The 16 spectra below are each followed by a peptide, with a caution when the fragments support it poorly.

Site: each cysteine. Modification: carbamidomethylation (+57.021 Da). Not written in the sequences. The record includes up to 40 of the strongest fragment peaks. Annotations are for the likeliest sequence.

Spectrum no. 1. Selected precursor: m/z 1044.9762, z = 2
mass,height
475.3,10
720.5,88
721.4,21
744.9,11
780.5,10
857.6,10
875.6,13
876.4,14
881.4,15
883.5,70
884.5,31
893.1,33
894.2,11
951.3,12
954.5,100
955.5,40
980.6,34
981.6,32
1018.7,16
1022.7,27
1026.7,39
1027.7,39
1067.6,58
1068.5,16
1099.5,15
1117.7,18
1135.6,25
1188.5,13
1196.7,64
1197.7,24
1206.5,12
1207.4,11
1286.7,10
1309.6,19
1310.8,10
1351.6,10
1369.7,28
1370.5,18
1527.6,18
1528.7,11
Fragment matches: y10 (954.5), y8 (720.5), y9 (883.5), y12 (1196.7), y11 (1067.6), y10 isotope (955.5), y9 isotope (884.5), b12 (1369.7), b9 (1022.7), b10 (1135.6), y12 isotope (1197.7), y8 isotope (721.4), y13 (1309.6), b12 isotope (1370.5), b14 or y14 (1527.6), y11 isotope (1068.5), b8-NH3 (876.4), b11-H2O (1188.5), b8-H2O (875.6), y18++ (951.3), b11 (1206.5), b7 (780.5), y5 (475.3), b12-H2O (1351.6)
Likeliest peptide: TSDSGNW[+31.9898]IEIAYGTSSGGVR (35%) / anything else (65%)
Measured neutral mass: 2087.938 Da

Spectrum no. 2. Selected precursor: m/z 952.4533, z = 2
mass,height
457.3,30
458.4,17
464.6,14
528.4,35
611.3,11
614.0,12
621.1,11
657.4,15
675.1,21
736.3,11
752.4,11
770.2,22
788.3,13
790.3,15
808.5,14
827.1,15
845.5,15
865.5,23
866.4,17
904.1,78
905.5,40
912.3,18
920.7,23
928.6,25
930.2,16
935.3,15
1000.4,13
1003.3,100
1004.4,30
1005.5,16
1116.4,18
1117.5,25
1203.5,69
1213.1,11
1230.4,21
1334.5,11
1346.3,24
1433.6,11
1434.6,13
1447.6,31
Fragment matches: y8 (1003.3), y7 (904.1), y10 (1203.5), y4 (528.4), b13 (1447.6), y8 isotope (1004.4), y3 (457.3), y11 (1346.3), b7-H2O (770.2), y5 (675.1), y9 (1116.4), y6 (790.3), b9 (1000.4), b7 (788.3), y12 (1433.6)
Likeliest peptide: LEDLSE[+14.0157]SIVNDFAYM[+15.9949]K (85%) / anything else (15%)
Modified residues: methylation on E6 and oxidation on M15; Organism: Homo sapiens; Measured neutral mass: 1902.892 Da; Order taken from the database: L1-L4, Y14-K16

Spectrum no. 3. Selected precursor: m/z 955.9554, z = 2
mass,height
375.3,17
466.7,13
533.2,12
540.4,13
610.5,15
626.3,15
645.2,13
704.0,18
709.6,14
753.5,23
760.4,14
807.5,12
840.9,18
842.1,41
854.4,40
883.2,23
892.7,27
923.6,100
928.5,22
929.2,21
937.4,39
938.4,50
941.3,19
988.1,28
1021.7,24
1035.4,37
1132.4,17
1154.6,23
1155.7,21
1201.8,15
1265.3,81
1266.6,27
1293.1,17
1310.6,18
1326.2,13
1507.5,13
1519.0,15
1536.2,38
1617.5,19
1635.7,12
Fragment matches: y10 (1265.3), b8-H2O (1035.4), y8 (1021.7), b10 (1310.6), y3 (375.3), y13 (1635.7), b4 (533.2)
Likeliest peptide: M[+15.9949]QQQ[+0.9840]LDEYQELLDIK (55%) / M[+15.9949]QQ[+0.9840]QLDEYQELLDIK (30%) / M[+15.9949]Q[+0.9840]QQLDEYQELLDIK (5%)
The fragments leave the site open.
Organism: Homo sapiens; Measured neutral mass: 1909.896 Da

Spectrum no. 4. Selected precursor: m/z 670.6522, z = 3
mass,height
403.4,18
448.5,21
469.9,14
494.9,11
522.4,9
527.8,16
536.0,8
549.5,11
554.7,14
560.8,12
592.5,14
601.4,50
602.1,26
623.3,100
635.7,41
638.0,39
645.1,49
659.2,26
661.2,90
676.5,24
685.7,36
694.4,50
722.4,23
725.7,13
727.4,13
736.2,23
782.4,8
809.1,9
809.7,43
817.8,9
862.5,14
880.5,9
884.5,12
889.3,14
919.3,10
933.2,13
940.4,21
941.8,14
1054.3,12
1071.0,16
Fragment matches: y5 (623.3), b11++ (601.4), b13++ (694.4), b12++ (645.1), b13-H2O++ (685.7), y6 (722.4), y8 (940.4), y10++ (527.8), b16++ (889.3), y11++ or b11-H2O++ (592.5), b15++ (809.1), y4 (522.4), b10++ (536.0)
Likeliest peptide: [+42.0106]-KGHVLSYEGGMSVTQCSK (30%) / anything else (70%)
Measured neutral mass: 2008.935 Da

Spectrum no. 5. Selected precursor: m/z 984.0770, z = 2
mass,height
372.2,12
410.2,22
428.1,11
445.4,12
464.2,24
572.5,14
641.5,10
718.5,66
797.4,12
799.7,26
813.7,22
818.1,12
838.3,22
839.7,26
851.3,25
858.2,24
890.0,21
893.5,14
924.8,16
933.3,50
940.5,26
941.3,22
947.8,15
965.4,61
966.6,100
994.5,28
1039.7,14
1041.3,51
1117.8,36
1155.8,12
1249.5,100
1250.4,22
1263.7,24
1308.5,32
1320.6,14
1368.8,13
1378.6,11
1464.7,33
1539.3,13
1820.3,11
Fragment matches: y11 (1249.5), b6 (718.5), b9 (1041.3), y13 (1464.7), y8++ (464.2), y4-H2O (410.2), y11 isotope (1250.4), y9 (1039.7), a12 (1368.8), b7-H2O (797.4), b3-H2O (372.2), b12-H2O (1378.6), y4 (428.1)
Likeliest peptide: EIFLSQPILLELE[+14.0157]APLK (30%) / EIFLSQPILLE[+14.0157]LEAPLK (5%) / anything else (65%)
The fragments leave the site open.
Measured neutral mass: 1966.139 Da

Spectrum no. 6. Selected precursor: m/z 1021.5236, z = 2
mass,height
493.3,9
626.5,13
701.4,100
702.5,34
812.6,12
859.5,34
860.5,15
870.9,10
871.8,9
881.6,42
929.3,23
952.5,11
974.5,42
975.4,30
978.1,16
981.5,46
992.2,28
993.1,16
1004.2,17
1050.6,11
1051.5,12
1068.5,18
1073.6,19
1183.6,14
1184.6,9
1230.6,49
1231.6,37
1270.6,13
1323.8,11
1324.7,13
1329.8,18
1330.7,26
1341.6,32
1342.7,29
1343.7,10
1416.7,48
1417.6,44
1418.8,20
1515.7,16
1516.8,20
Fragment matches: nothing assigned
Likeliest peptide: unassigned
Measured neutral mass: 2041.033 Da

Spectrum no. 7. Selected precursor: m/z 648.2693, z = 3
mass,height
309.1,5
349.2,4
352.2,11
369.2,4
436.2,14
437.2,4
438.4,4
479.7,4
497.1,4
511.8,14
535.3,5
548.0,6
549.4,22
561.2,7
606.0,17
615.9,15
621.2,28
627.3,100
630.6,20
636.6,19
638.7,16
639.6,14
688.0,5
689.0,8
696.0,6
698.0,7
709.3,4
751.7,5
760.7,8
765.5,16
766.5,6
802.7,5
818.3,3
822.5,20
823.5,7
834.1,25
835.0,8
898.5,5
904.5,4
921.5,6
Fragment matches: y5 (549.4), y8 (822.5), y7 (765.5), y4 (436.2), b8++ (511.8), y14++ (760.7), y8 isotope (823.5), b12++ (698.0), y7 isotope (766.5), y13++ (696.0), y9 (921.5), b4-H2O (535.3), y3 (349.2), y4 isotope (437.2), y9-NH3 (904.5), b6 (818.3)
Likeliest peptide: M[+31.9898]EMEQHGM[+15.9949]VGSEISSSR (50%) / MEM[+31.9898]EQHGM[+15.9949]VGSEISSSR (35%) / anything else (15%)
The fragments leave the site open.
Organism: Homo sapiens; Measured neutral mass: 1941.786 Da

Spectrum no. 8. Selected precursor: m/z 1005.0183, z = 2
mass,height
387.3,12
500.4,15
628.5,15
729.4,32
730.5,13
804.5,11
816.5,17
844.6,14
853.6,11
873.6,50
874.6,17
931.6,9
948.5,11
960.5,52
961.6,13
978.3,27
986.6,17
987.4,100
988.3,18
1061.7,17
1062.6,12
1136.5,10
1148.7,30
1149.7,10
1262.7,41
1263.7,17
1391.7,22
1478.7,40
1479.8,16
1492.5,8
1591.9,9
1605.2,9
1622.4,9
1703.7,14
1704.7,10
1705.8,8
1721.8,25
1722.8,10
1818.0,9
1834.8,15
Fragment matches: y9 (960.5), y8 (873.6), y12 (1262.7), y14 (1478.7), y6 (729.4), y11 (1148.7), b16 (1721.8), y13 (1391.7), y10 (1061.7), y8 isotope (874.6), y7 (816.5), y12 isotope (1263.7), y14 isotope (1479.8), y5 (628.5), b17 (1834.8), y4 (500.4), y16-H2O++ (844.6), y9 isotope (961.6), y6 isotope (730.5), y3 (387.3), y10 isotope (1062.6), b8 (948.5), y16++ (853.6), b16 isotope (1722.8), b10 (1136.5), y11 isotope (1149.7), b8-NH3 (931.6), b17-NH3 (1818.0), y15 (1591.9), b14-NH3 (1492.5)
Likeliest peptide: IW[+3.9949]NLSENSTSGSTQLVLR (90%)
Modified residues: oxidation to kynurenine on W2; Organism: Homo sapiens; Measured neutral mass: 2008.022 Da; Order taken from the database: I1-W2

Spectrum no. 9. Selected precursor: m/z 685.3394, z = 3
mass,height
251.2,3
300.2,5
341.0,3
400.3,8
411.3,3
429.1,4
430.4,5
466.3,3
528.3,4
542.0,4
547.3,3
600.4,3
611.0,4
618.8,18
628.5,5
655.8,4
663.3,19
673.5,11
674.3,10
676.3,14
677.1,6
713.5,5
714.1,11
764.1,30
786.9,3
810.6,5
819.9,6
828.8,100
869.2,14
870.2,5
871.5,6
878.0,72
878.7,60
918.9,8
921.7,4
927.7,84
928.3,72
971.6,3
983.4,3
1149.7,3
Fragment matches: nothing assigned
Likeliest peptide: unassigned
Measured neutral mass: 2052.996 Da

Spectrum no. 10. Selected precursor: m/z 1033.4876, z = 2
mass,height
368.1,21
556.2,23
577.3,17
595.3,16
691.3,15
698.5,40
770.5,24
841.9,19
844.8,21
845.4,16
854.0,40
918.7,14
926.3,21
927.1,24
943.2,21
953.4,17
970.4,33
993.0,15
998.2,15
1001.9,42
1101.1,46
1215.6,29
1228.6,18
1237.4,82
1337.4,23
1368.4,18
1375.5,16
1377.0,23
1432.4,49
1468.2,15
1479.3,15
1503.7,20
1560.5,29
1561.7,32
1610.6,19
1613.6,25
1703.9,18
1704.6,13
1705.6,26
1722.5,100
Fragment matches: y14 (1432.4), y7 (698.5), y16 (1560.5), y17++ (844.8), y18++ (926.3), y15 (1503.7), b13 (1368.4), y13 (1375.5), b7 (691.3), b17-NH3 (1704.6)
Likeliest peptide: TIYQGAGPM[+15.9949]QAM[+31.9898]APQGAPTK (40%) / anything else (60%)
Measured neutral mass: 2064.961 Da

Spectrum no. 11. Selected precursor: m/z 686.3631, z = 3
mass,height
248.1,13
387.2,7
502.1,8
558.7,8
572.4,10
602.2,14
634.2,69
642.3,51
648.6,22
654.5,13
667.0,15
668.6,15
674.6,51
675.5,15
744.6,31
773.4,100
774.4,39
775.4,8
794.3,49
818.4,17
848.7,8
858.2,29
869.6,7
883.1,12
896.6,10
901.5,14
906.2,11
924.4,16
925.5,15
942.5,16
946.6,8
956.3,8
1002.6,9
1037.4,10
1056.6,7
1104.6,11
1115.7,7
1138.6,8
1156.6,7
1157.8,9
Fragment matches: y7 (773.4), y18+++ (634.2), y15++ (794.3), y7 isotope (774.4), y14++ (744.6), y16++ (858.2), b9-H2O (924.4), b9 (942.5), y8 (901.5), y2 (248.1), b17-H2O++ (896.6), y16+++ (572.4), y9 (1002.6), b11-H2O (1138.6), y9++ (502.1), b18++ (956.3), y10++ (558.7), y7++ (387.2), y10 (1115.7), b11 (1156.6)
Likeliest peptide: [+42.0106]-DGQKVESGVLTKPVEAETK (80%) / anything else (20%)
Measured neutral mass: 2056.067 Da

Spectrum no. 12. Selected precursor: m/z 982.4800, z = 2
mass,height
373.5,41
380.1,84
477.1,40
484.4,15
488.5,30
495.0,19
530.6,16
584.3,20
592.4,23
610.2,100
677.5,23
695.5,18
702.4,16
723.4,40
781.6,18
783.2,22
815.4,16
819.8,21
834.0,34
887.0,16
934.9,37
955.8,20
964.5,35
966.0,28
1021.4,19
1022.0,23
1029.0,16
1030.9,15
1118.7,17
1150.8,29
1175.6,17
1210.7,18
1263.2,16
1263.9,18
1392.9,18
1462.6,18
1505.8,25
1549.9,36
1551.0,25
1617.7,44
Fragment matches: b14 (1617.7), y8 (934.9), y14 (1549.9), y14 isotope (1551.0), y7 (819.8), b7 (815.4), b6 (702.4), b4-H2O (484.4), b9 (1030.9)
Likeliest peptide: [+42.0106]-MQLSAELQSDTEEILSK (85%) / anything else (15%)
Modified residues: acetylation on the N-terminus; Organism: Homo sapiens; Measured neutral mass: 1962.945 Da; Order taken from the database: M1-L3, S4-E6, Q8-S9, T11-I14, L15-K17

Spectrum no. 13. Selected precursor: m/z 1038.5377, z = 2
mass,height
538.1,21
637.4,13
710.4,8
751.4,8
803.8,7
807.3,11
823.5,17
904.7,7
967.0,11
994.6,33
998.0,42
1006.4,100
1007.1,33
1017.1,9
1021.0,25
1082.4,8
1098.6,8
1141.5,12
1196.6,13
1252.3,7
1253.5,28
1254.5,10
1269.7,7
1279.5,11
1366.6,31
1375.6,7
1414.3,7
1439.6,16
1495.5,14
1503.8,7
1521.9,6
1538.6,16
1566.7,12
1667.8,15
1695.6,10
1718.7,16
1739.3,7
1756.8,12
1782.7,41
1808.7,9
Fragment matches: b16 (1782.7), b9 (994.6), y12 (1366.6), y11 (1253.5), y4 (538.1), b7 (823.5), b14 (1538.6), b13 (1439.6), b15 (1667.8), y13 (1495.5), y10 (1196.6), y5 (637.4), y14 (1566.7), b10 (1141.5), y7 (807.3), y15 (1695.6), y11 isotope (1254.5), y16 (1808.7), y9 (1082.4), b6 (710.4), b11 (1269.7), y16++ (904.7), b14-NH3 (1521.9)
Likeliest peptide: [+26.0157]-LKLEAELGNM[+15.9949]QGLVEDFK (85%) / anything else (15%)
Modified residues: an acetaldehyde adduct on the N-terminus and oxidation on M10; Organism: Homo sapiens; Measured neutral mass: 2075.061 Da; Order taken from the database: L1-K2, G12-L13, F17-K18

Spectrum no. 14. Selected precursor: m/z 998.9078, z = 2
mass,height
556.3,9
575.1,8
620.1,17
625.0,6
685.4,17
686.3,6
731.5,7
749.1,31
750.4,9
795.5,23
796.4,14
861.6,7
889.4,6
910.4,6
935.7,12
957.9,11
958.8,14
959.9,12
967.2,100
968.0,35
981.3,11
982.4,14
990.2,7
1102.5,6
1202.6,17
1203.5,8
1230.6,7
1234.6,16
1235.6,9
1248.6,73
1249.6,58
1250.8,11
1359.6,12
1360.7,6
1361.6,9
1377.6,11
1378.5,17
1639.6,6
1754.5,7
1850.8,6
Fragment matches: nothing assigned
Likeliest peptide: unidentified
Measured neutral mass: 1995.801 Da

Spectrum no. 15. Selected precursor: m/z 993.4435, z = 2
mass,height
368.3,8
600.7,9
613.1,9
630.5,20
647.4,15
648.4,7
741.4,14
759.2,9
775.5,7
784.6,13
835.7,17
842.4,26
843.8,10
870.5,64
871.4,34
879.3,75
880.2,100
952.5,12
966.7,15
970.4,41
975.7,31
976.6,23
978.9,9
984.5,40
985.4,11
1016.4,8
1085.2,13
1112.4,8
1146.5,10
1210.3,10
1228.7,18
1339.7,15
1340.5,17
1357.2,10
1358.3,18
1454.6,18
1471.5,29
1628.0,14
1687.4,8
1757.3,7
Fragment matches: y16++ (879.3), y16-H2O++ (870.5), y9 (970.4), prec-H2O++ (984.5), y13 (1471.5), y6-NH3 (630.5), y11 (1228.7), y13-NH3 (1454.6), y12-NH3 (1340.5), y6 (647.4), b12 (1339.7), b15 (1628.0), b7-NH3 (741.4), y7 (784.6), y9-H2O (952.5), b9 (1016.4), y6 isotope (648.4)
Likeliest peptide: IDASKNEE[+14.0157]DEGHSNSSPR (80%) / anything else (20%)
Measured neutral mass: 1984.872 Da

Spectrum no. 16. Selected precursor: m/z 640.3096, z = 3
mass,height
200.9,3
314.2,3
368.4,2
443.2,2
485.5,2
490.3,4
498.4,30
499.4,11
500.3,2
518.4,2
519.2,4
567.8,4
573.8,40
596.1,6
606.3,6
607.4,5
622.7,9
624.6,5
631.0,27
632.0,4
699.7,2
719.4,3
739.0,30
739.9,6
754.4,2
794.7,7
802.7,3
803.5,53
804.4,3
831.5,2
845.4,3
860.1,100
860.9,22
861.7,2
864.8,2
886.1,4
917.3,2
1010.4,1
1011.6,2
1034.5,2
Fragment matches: y15++ (860.1), y14++ (803.5), y15+++ (573.8), y13++ (739.0), b3 (314.2), b4 (443.2)
Likeliest peptide: SLLEGQE[+14.0157]DHYNNLSASK (30%) / anything else (70%)
Measured neutral mass: 1917.907 Da

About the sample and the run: The sample was prepared from Homo sapiens. The digest was prepared with trypsin. Low-resolution MS/MS; allow 0.5 m/z on fragment masses.